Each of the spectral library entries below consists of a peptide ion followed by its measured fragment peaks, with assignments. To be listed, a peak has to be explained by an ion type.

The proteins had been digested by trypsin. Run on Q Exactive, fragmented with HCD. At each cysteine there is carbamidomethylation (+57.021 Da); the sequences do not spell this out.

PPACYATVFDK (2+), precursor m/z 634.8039
101.108 6 Imm-K
120.081 97 Imm-F
129.102 85 y1-H2O
130.086 63 y1-NH3
133.043 13 Imm-C(cam)
136.076 31 Imm-Y
141.102 36 internal PA-CO
147.113 100 y1
167.118 9 a2
169.097 37 internal PA
173.092 6 internal AT
173.128 6 internal TV-CO
195.113 14 b2
201.123 11 internal TV
232.075 6 internal AC
235.108 6 internal YA
244.129 14 y2-H2O
245.113 9 y2-NH3
262.139 74 y2
263.102 9 internal FD
266.150 18 b3
329.127 26 internal PAC
395.138 9 internal ACY
409.208 44 y3
426.180 16 b4
492.191 7 internal PACY
508.276 10 y4
561.249 10 a5
563.228 9 internal PACYA
586.276 34 y10(2+)
589.244 10 b5
609.324 8 y5
632.286 5 a6
660.281 20 b6
680.361 13 y6
743.317 25 b7-H2O
761.328 29 b7
832.401 8 a8
842.385 13 b8-H2O
843.430 13 y7
860.396 23 b8
1003.455 17 y8
1074.492 18 y9
1122.491 11 b10
1171.546 13 y10
Confidence in the match: very high

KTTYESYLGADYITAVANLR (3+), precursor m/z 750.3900
158.092 5 y1-NH3
159.077 4 internal AD-CO
171.113 8 internal LG
173.092 11 internal TA
175.119 24 y1
186.088 4 internal AN
187.071 4 internal AD
187.144 6 internal IT-CO
197.128 9 internal IT-H2O
199.072 4 internal ES-H2O
200.139 6 internal NL-CO
215.139 8 internal IT
217.082 4 internal ES
223.107 6 internal SY-CO
228.135 5 internal NL
237.123 5 internal TY-CO
242.150 4 internal LGA
244.093 18 internal GAD
249.159 10 internal YL-CO
251.102 16 internal SY
265.118 4 internal TY
271.177 7 y2-NH3
272.161 5 internal TAV
277.155 4 internal YL
279.098 4 internal DY
285.156 4 internal VAN
288.202 6 y2
293.113 5 internal YE
299.171 5 internal ANL
357.176 8 internal LGAD
385.220 5 y3-NH3
402.246 13 y3
473.283 39 y4
572.351 43 y5
623.302 5 b5
643.388 41 y6
710.333 5 b6
744.437 100 y7
857.518 19 y8
873.399 12 b7
986.484 11 b8
1020.579 5 y9
1043.506 4 b9
1229.569 22 b11
1392.619 6 b12
Confidence in the match: very high

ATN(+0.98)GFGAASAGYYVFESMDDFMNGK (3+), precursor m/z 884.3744
204.134 63 y2
219.149 14 internal VF-CO
231.061 8 internal DD
235.107 14 internal DF-CO
235.144 12 internal YV-CO
247.144 24 internal VF
249.123 41 internal FE-CO
263.102 9 internal DF
263.139 9 internal YV
277.118 71 internal FE
301.151 30 y3-NH3
318.177 100 y3
346.140 39 internal FES-H2O
362.101 13 internal MDD
364.151 12 internal FES
378.130 22 internal DDF
432.192 26 y4-NH3
449.218 54 y4
474.200 10 b5-H2O
531.221 13 b6-H2O
596.286 52 y5
602.256 29 b7-H2O
711.314 34 y6
809.316 9 y7-NH3
826.341 43 y7
906.394 29 b11
957.382 34 y8
1044.414 49 y9
1051.450 30 b12-H2O
1069.458 33 b12
1155.437 14 y10-H2O
1173.457 36 y10
1214.505 19 b13-H2O
1232.527 12 b13
1320.516 42 y11
Confidence in the match: high

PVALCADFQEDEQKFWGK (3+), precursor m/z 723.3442
157.133 8 internal AL-CO
159.092 8 Imm-W
169.133 100 a2
171.113 5 internal VA
185.128 5 internal AL
186.123 7 y2-H2O
187.071 3 internal AD
187.108 3 y2-NH3
197.128 47 b2
204.080 7 internal CA-CO
204.134 28 y2
217.082 2 internal ED-CO
227.066 1 internal ED-H2O
232.075 8 internal CA
235.108 5 internal DF-CO
245.076 5 internal ED
257.161 3 internal QK
258.108 3 internal QE
263.102 2 internal DF
268.165 39 b3
274.122 4 internal LC
276.134 7 internal FQ
334.155 1 internal FW
345.159 8 internal ALC
347.102 22 internal CAD
353.255 7 a4
373.135 3 internal QED
381.248 6 b4
390.213 18 y3
460.185 1 internal LCAD
537.282 12 y4
541.278 3 b5
612.317 3 b6
665.376 5 y5
727.345 8 b7
776.411 1 y6-NH3
793.434 2 y6
922.477 3 y7
1037.504 4 y8
1166.547 7 y9
1277.585 2 y10-NH3
1294.602 2 y10
1441.674 1 y11
Confidence in the match: very high